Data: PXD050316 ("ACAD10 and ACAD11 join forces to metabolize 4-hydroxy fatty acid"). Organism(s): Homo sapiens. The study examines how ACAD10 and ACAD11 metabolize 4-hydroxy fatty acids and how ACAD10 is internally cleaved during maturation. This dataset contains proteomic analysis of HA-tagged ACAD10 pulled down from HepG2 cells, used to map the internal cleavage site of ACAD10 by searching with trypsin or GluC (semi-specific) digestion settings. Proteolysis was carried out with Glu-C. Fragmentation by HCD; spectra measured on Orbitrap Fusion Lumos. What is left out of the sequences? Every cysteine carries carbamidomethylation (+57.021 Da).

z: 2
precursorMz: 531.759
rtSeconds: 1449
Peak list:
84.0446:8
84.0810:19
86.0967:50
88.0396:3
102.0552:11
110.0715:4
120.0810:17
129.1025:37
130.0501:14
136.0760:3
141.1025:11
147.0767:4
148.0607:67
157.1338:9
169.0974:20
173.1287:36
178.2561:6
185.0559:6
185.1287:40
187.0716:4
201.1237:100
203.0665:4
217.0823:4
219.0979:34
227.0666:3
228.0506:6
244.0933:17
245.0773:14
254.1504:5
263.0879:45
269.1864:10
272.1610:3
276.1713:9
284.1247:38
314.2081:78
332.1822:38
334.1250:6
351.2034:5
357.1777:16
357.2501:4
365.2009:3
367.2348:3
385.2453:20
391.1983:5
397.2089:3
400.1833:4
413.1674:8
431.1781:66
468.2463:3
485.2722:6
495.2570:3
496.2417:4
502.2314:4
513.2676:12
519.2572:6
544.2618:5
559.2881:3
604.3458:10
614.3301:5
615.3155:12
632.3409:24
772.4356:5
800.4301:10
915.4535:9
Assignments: 148.0607 -> y(1) +E, 263.0879 -> y(2) +D, 334.1250 -> y(3) +A, 431.1781 -> y(4) +P, 544.2618 -> y(5) +L, 276.1713 -> b(2) +FK, 391.1983 -> b(3) +D, 519.2572 -> b(4) +Q, 632.3409 -> b(5) +L, 365.2009 -> b(6)(2+) +P, 800.4301 -> b(7) +A, 915.4535 -> b(8) +D, 130.0501 -> y(1)-18, 245.0773 -> y(2)-18, 413.1674 -> y(4)-18, 502.2314 -> b(4)-17, 614.3301 -> b(5)-18, 615.3155 -> b(5)-17, 604.3458 -> a(5), 772.4356 -> a(7), 284.1247 -> int PAD, 357.1777 -> int DQL, 397.2089 -> int LPAD, 485.2722 -> int KDQL, 84.0446 -> imm E-18, 84.0810 -> imm K-17, 86.0967 -> imm L/I, 88.0396 -> imm D, 102.0552 -> imm E, 120.0810 -> imm F
Peptide call: FKDQLPADE
Certainty: confident
Modified residues: none
Formula: C47H71N11O17
Theoretical neutral mass: 1061.5029 Da
Bond coverage: 7 of 8
Source protein: Stress-70 protein, mitochondrial (HSPA9, P38646)